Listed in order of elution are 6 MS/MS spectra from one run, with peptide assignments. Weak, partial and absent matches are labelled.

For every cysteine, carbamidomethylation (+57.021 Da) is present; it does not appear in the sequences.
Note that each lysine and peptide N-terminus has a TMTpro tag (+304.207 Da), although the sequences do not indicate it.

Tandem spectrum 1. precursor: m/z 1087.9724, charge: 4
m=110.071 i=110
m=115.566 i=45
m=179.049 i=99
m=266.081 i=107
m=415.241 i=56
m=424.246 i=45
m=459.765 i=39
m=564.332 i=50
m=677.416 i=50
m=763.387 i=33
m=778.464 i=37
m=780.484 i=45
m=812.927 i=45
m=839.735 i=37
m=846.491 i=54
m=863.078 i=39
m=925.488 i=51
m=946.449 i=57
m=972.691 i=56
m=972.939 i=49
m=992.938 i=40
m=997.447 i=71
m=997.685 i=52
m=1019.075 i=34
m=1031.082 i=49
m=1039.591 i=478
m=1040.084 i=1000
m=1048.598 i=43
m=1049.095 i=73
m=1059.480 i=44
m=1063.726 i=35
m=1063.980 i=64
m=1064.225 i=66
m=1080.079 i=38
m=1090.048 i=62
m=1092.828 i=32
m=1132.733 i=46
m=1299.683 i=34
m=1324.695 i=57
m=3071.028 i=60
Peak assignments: 179.05 -> y1, 266.08 -> y2, 564.33 -> b3, 677.42 -> b4, 778.46 -> b5, 1324.70 -> b11, 812.93 -> b14^2, 925.49 -> b16^2, 110.07 -> imm H
First choice: TASLTSASSVDGSRPQPCAHS[Phospho]DSSEGMGQVNHTMEVSC
Probability correct: 0.15
Other contenders: TASLTSASSVDGSRPQPCAHSDSS[Phospho]EGMGQVNHTMEVSC 0.15; TASLTSASSVDGSRPQPCAHSDS[Phospho]SEGMGQVNHTMEVSC 0.15; TASLTSASSVDGSRPQPCAHSDSSEGMGQVNHT[Phospho]MEVSC 0.05
Neutral mass: 4347.860 Da

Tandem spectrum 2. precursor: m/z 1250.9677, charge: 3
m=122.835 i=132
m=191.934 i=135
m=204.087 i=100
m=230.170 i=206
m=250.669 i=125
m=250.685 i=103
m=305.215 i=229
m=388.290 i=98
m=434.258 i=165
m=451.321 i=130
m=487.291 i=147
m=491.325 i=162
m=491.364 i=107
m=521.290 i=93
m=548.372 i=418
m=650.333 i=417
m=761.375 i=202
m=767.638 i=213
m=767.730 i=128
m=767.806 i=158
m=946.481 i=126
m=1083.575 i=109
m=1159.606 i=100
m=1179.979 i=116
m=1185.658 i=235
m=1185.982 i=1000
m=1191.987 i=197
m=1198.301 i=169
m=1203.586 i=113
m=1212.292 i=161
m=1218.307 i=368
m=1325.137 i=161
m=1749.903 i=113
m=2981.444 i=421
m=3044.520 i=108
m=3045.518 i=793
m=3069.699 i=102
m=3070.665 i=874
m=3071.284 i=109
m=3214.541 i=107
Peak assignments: 451.32 -> y1, 548.37 -> y2, 434.26 -> b1, 521.29 -> b2, 650.33 -> b3, 946.48 -> b6, 1203.59 -> b9, 1218.31 -> precursor-H3PO4^3, 305.22 -> intact tag
First choice: ESEPQAAADAT[Phospho]EVKES[Phospho]TEEKPK
Probability correct: 0.40
Other contenders: ESEPQAAADATEVKES[Phospho]T[Phospho]EEKPK 0.30; ESEPQAAADAT[Phospho]EVKEST[Phospho]EEKPK 0.20
Neutral mass: 3749.881 Da

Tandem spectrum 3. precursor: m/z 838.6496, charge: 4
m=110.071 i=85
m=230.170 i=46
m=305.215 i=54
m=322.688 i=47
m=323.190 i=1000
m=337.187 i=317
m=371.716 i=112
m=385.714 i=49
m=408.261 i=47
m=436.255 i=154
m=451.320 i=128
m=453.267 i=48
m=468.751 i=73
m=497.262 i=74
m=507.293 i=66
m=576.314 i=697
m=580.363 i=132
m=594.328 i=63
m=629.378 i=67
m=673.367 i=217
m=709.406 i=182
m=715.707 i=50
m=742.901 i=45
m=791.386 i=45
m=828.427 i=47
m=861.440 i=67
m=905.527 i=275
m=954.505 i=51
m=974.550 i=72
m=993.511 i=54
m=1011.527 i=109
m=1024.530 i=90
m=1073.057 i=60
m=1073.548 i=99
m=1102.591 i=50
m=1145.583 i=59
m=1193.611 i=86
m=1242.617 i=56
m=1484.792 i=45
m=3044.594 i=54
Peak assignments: 451.32 -> y1, 580.36 -> y2, 709.41 -> y3, 905.53 -> y5, 453.27 -> y5^2, 791.39 -> y10^2, 436.26 -> b1, 507.29 -> b2, 974.55 -> y6-H3PO4, 1024.53 -> y16-H3PO4^2, 1073.06 -> y17-H3PO4^2, 1193.61 -> y20-H3PO4^2, 576.31 -> b3-H3PO4, 673.37 -> b4-H3PO4, 954.51 -> b7-H3PO4, 1011.53 -> b8-H3PO4, 408.26 -> a1, 110.07 -> imm H, 305.22 -> intact tag
First choice: MAS[Phospho]PPPSGPPSAAHTPFHQS[Phospho]PVEEK
Probability correct: 0.99
Calculated monoisotopic mass: 3350.5693 Da
Mass error: -0.0 ppm
Explained intensity: 51%
Backbone bonds with an ion: 7 of 24
Neutral mass: 3350.569 Da
Order not shown by the fragments: S3-T15, P16-S20, P21-V22

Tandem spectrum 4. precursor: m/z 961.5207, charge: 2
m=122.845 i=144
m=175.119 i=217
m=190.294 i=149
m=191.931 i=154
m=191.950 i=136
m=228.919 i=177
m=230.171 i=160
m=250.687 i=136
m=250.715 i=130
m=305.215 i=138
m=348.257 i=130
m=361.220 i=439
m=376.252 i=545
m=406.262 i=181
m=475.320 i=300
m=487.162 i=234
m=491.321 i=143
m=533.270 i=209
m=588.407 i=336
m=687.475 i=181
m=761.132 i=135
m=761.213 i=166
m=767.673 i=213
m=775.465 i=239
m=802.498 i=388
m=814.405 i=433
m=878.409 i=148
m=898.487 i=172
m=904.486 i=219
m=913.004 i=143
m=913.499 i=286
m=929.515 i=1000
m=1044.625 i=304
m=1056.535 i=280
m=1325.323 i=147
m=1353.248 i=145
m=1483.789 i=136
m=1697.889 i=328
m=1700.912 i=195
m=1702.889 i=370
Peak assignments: 175.12 -> y1, 361.22 -> y3, 878.41 -> y8, 376.25 -> b1, 475.32 -> b2, 588.41 -> b3, 687.48 -> b4, 802.50 -> b5, 1044.63 -> b7, 814.41 -> y8-CH4SO, 1056.54 -> y10-CH4SO, 348.26 -> a1, 929.52 -> precursor-CH4SO^2, 305.22 -> intact tag
First choice: AVLVDLEPGTM[Oxidation]DSVR
Probability correct: 0.99
Calculated monoisotopic mass: 1921.0151 Da
Mass error: +6.1 ppm
Explained intensity: 50%
Backbone bonds with an ion: 8 of 14
Neutral mass: 1921.027 Da
Order not shown by the fragments: L6-E7, P8-D12, S13-V14

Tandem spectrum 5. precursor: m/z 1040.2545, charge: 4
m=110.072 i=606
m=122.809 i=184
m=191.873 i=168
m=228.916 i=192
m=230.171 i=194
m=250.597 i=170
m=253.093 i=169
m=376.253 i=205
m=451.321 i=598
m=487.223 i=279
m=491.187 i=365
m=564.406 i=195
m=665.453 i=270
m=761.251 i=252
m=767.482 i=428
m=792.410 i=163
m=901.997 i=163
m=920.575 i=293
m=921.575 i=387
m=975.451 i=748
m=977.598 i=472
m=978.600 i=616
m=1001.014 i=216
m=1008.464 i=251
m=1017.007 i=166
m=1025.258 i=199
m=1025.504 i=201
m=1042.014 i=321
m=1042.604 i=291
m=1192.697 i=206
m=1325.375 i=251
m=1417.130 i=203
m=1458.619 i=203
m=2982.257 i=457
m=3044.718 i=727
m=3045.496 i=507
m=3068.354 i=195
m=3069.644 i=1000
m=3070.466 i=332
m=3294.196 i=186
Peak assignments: 451.32 -> y1, 564.41 -> y2, 665.45 -> y3, 920.58 -> y6, 977.60 -> y7, 376.25 -> b1, 792.41 -> b5, 1008.46 -> b7-H3PO4, 110.07 -> imm H
First choice: AEETGM[Oxidation]S[Phospho]SEDDGLPRSPPEMSLLHDVGPGTTIK
Probability correct: 0.75
Other contenders: AEETGMSSEDDGLPRS[Phospho]PPEM[Oxidation]SLLHDVGPGTTIK 0.05; AEETGMS[Phospho]SEDDGLPRSPPEM[Oxidation]SLLHDVGPGTTIK 0.05
Neutral mass: 4156.989 Da

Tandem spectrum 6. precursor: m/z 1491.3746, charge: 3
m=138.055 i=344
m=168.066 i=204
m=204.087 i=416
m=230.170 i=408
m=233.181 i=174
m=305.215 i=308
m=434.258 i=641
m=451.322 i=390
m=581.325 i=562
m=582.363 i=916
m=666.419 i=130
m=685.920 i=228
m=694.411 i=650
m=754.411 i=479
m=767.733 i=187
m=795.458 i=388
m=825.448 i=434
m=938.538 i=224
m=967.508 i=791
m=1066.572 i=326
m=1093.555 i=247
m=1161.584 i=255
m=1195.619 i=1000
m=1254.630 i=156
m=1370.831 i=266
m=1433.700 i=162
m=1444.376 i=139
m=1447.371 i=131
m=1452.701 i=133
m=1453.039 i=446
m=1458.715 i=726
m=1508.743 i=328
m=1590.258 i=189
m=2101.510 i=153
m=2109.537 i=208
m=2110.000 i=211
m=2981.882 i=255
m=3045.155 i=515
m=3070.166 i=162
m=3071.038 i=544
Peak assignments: 451.32 -> y1, 582.36 -> y2, 754.41 -> y4, 825.45 -> y5, 938.54 -> y6, 1370.83 -> y7, 685.92 -> y7^2, 434.26 -> b1, 581.33 -> b2, 694.41 -> b3, 795.46 -> b4, 967.51 -> b6, 1066.57 -> b7, 1195.62 -> b8, 1508.74 -> b11, 1161.58 -> y15-H3PO4^2, 1254.63 -> y16-H3PO4^2, 1433.70 -> y20-H3PO4^2, 1590.26 -> y23-H3PO4^2, 666.42 -> a3, 1458.72 -> precursor-H3PO4^3, 305.22 -> intact tag
First choice: EFITGDVEPTDAESAWHS[Phospho]ENEEEDKLAGDMK
Probability correct: 0.95
Calculated monoisotopic mass: 4471.0872 Da
Mass error: +3.3 ppm
Explained intensity: 66%
Backbone bonds with an ion: 14 of 30
Neutral mass: 4471.102 Da
Order not shown by the fragments: G5-D6, P9-D11, A12-D24, G28-D29

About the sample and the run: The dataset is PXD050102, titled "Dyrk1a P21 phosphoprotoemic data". The sample material stems from Mus musculus. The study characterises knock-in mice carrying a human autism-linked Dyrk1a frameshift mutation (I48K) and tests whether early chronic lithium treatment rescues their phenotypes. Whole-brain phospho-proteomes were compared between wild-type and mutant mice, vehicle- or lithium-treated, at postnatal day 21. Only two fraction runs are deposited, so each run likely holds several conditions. The sample: material: whole brain; time: postnatal day 21; extract: phosphopeptide immunoaffinity enrichment. Digestion was done with trypsin. Acquired on Orbitrap Fusion with HCD.